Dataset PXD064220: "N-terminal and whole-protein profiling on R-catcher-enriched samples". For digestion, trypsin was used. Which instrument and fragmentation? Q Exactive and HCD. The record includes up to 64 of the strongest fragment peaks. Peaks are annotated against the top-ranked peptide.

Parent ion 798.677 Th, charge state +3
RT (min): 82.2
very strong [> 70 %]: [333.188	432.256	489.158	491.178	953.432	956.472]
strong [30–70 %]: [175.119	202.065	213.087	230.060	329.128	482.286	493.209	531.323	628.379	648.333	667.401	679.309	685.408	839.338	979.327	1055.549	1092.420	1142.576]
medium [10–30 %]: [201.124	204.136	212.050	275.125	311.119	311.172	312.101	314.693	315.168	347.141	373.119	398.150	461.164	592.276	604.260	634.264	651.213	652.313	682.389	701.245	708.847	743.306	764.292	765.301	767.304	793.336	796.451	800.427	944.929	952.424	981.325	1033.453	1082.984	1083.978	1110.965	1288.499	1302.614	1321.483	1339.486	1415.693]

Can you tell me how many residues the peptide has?
Length: 20 residues.

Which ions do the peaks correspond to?
internal-PDYD at 491.178; y8 at 956.472; b4 at 489.158; y16²⁺ at 953.432; b2 at 230.060; b8 at 979.327; y6 at 667.401; y10 at 1142.576; b3 at 329.128; internal-PD at 213.087; y1 at 175.119; a2 at 202.065; y4 at 482.286; b9 at 1092.420; y9 at 1055.549; y17²⁺ at 1033.453; y7 at 796.451; y11 at 1302.614; b6 at 701.245; b2-H2O at 212.050; b3-H2O at 311.119; internal-PDYDL at 604.260; a4 at 461.164; internal-C(+57.02)SV at 347.141; b11-H2O at 1321.483; b11 at 1339.486; internal-C(+57.02)PD at 373.119; y18²⁺ at 1082.984; y16-NH3²⁺ at 944.929; internal-EGK at 315.168; internal-PDYDLC(+57.02) at 764.292; y12 at 1415.693

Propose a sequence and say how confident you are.
C(+57.02)S(-18.01)VC(+57.02)PDYDLC(+57.02)SVC(+57.02)EGKGLHR (confidence 0.90)

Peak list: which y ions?
y1, y4, y6, y7, y8, y9, y10, y11, y12, y16, y17 and y18.

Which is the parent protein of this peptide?
Sequestosome-1 (SQSTM1, Q13501), residues 142 to 161.

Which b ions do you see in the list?
b2, b3, b4, b6, b8, b9 and b11.

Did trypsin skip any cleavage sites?
Cleavage did not occur after K16; the total is 1.